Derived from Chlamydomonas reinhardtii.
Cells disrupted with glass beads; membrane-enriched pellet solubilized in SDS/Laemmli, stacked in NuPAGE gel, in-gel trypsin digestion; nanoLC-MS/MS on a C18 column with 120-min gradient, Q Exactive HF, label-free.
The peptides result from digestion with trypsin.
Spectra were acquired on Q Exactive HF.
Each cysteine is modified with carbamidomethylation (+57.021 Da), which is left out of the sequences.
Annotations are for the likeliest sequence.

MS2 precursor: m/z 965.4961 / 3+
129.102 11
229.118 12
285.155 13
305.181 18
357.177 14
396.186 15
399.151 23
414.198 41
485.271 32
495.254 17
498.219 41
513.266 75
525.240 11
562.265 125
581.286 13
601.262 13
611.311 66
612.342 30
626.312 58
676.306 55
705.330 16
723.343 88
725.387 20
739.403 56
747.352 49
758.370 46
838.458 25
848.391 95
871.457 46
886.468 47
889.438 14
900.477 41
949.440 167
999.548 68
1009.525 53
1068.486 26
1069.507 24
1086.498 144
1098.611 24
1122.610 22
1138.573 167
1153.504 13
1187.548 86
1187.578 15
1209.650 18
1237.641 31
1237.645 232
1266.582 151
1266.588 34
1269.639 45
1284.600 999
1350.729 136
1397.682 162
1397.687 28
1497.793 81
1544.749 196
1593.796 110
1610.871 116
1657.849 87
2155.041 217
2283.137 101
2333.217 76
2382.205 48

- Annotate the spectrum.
  129.102 = y1-18; 229.118 = b2; 285.155 = int QGV; 305.181 = y3; 357.177 = b3; 396.186 = b4-18; 399.151 = int PGDE; 414.198 = b4; 485.271 = a5; 495.254 = b5-18; 498.219 = int PGDEV; 513.266 = b5; 562.265 = y5; 676.306 = y6; 747.352 = y7; 848.391 = y8; 949.440 = y9; 1009.525 = b10; 1068.486 = y10-18; 1069.507 = y20-17^2; 1086.498 = y10; 1138.573 = b11; 1187.548 = y11; 1209.650 = a12; 1237.641 = b12; 1266.588 = y12-18; 1284.600 = y12; 1350.729 = b13; 1397.682 = y13; 1497.793 = b14; 1544.749 = y14; 1610.871 = b15; 1657.849 = y15; 2155.041 = y20; 2283.137 = y21; 2333.217 = b22; 2382.205 = y22

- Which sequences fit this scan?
  VEQGVVKPGDEVIFLPTHTTANPCTGK (99%)

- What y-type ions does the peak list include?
  y3, y5, y6, y7, y8, y9, y10, y11, y12, y13, y14, y15, y20, y21 and y22.

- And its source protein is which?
  Elongation factor Tu, chloroplastic (CHLRE_12g498600v5, A0A2K3D3E1), residues 319 to 345 (not unique: other genes encoding it, 2).

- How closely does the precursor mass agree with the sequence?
  +0.7 ppm, based on a calculated m/z of 965.4954.